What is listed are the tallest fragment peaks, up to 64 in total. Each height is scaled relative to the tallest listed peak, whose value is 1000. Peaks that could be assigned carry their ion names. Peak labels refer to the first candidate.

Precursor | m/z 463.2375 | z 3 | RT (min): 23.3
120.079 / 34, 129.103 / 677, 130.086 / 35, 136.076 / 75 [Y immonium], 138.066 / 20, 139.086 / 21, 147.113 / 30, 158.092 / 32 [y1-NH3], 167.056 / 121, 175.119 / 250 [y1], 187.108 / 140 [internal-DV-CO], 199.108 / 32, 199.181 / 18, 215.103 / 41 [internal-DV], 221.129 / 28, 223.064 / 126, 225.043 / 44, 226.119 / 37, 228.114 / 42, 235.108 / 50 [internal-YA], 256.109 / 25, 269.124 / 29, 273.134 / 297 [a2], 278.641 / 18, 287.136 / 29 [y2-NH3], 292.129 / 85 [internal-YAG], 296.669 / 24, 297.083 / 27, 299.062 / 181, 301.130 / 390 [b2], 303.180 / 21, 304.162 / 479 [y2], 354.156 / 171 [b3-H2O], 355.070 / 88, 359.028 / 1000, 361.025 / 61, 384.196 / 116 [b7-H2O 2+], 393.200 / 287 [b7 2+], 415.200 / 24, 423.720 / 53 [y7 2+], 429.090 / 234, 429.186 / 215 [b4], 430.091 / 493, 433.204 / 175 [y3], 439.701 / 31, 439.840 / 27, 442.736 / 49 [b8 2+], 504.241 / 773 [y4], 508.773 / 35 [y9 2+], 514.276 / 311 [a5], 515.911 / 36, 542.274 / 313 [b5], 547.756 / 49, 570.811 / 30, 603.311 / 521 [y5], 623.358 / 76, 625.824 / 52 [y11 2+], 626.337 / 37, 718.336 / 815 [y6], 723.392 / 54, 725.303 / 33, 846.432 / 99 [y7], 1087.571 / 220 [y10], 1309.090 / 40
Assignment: HYAGLKDVAEER
Confidence: secure, 99%
Precursor mass error: +1.1 ppm
Explained intensity: 61%
Cleavages seen: 11 of 11
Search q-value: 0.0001
Precursor neutral mass: 1386.691 Da

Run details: For digestion, trypsin was used. Recorded on Q Exactive.